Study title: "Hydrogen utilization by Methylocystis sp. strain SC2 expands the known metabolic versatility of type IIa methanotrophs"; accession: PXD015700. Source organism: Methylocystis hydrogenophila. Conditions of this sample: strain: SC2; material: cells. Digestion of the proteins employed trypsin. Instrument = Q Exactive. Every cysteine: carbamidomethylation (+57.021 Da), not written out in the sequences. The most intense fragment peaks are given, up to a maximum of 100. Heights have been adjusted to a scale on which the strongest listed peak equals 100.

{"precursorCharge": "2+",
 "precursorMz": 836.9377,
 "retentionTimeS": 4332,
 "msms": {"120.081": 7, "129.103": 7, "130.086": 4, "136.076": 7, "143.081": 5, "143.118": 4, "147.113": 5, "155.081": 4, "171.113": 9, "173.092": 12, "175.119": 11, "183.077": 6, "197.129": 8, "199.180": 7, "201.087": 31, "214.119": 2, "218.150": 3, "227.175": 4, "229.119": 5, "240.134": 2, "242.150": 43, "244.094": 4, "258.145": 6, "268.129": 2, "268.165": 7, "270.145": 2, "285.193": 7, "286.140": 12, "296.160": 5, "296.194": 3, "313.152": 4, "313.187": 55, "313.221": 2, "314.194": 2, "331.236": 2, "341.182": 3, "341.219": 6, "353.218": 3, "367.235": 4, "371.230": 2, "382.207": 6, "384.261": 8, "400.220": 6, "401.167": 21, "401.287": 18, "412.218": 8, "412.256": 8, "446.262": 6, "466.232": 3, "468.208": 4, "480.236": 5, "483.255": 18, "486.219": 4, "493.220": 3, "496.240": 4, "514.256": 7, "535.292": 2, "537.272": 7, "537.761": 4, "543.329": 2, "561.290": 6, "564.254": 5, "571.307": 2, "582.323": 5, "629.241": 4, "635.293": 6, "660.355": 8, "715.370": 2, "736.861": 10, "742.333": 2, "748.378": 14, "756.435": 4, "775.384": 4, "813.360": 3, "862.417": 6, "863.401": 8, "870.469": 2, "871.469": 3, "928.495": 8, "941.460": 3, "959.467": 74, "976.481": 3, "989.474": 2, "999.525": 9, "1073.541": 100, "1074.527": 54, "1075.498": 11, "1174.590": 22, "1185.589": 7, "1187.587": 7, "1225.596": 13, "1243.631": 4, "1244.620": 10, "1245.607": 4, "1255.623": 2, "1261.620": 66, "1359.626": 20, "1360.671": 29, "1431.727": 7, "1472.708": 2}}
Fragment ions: 143.08 b2, 143.12 int(AV-CO), 171.11 int(AV), 175.12 y1, 229.12 int(ID), 240.13 int(AVS-H2O), 242.15 b3, 258.15 int(AVS), 268.13 int(STP-H2O), 285.19 a4, 286.14 int(STP), 313.19 b4, 341.22 int(AVAV), 384.26 a5, 412.26 b5, 480.24 y9-NH3(2+), 493.22 y4, 537.27 y10(2+), 564.25 y5, 582.32 b7-H2O, 635.29 y6, 748.38 y7, 863.40 y8, 959.47 y9-NH3, 976.48 y9, 1073.54 y10, 1174.59 y11, 1261.62 y12, 1431.73 y14
Proposed sequence: AAVAVSTPIDLAASCAR
Conf.: 99%
Calculated mass: 1671.8614 Da
Mass error: -0.3 ppm
Residues the ladder does not order: S14-A16